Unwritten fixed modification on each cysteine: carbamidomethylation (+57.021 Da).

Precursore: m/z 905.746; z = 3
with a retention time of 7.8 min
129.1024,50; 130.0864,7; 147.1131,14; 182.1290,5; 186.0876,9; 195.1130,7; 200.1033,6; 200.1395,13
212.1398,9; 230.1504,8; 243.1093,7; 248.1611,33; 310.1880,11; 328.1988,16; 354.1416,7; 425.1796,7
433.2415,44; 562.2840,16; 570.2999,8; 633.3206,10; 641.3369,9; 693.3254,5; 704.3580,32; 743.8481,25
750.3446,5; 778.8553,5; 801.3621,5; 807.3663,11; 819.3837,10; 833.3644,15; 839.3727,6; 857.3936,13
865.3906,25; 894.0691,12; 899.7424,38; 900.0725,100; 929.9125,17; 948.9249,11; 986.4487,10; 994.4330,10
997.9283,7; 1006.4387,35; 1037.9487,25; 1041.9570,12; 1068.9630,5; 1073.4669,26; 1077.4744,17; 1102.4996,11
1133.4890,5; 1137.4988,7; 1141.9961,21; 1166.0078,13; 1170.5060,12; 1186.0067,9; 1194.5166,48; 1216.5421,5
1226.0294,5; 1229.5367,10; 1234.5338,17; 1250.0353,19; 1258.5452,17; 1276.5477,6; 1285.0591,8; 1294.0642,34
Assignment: KAQGGQASEEGADRNGGPGEDAAEGQTK 99%
Formula: C106H171N37O47; Bonds covered: 24 of 27; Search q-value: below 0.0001; Source protein: Cell growth-regulating nucleolar protein (Lyar, Q08288); Residues: 246-273; Observed mass: 2714.216 Da
Labelled peaks: {"y1-H2O+": 129.1024, "y1-NH3+": 130.0864, "y1+": 147.1131, "b2-H2O+": 182.1290, "QG internal": 186.0876, "AQ internal": 200.1033, "b2+": 200.1395, "y2-H2O+": 230.1504, "QGG internal": 243.1093, "y2+": 248.1611, "b3-H2O+": 310.1880, "b3+": 328.1988, "y4+": 433.2415, "y5+": 562.2840, "b6+": 570.2999, "y6+": 633.3206, "b7+": 641.3369, "b14++": 693.3254, "y7+": 704.3580, "y15++": 743.8481, "b15++": 750.3446, "b16++": 778.8553, "y16++": 801.3621, "b17++": 807.3663, "y8+": 819.3837, "y26+++": 839.3727, "y18++": 865.3906, "p-H2O+++": 899.7424, "p-NH3+++": 900.0725, "y19++": 929.9125, "b20++": 948.9249, "b10+": 986.4487, "y20++": 994.4330, "b21-NH3++": 997.9283, "b21++": 1006.4387, "y21++": 1037.9487, "b22++": 1041.9570, "b23-NH3++": 1068.9630, "y22++": 1073.4669, "b23++": 1077.4744, "y11+": 1102.4996, "b24-NH3++": 1133.4890, "y23++": 1137.4988, "b24++": 1141.9961, "y24++": 1166.0078, "b25++": 1170.5060, "y25-NH3++": 1186.0067, "y25++": 1194.5166, "y13+": 1216.5421, "b26-NH3++": 1226.0294, "b13+": 1229.5367, "b26++": 1234.5338, "y26-NH3++": 1250.0353, "y26++": 1258.5452, "b27-NH3++": 1276.5477, "b27++": 1285.0591, "y27++": 1294.0642}

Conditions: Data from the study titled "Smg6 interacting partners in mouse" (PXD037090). Source species: Mus musculus. Conditions of this sample: material: chromatoid body from testis; genotype: Smg6 germ-cell conditional knockout (Ngn3-Cre); extract: DDX4 immunoprecipitation (chromatoid body isolation). Digestion enzyme: trypsin. Mass spectrometer LTQ Orbitrap Elite, fragmentation HCD.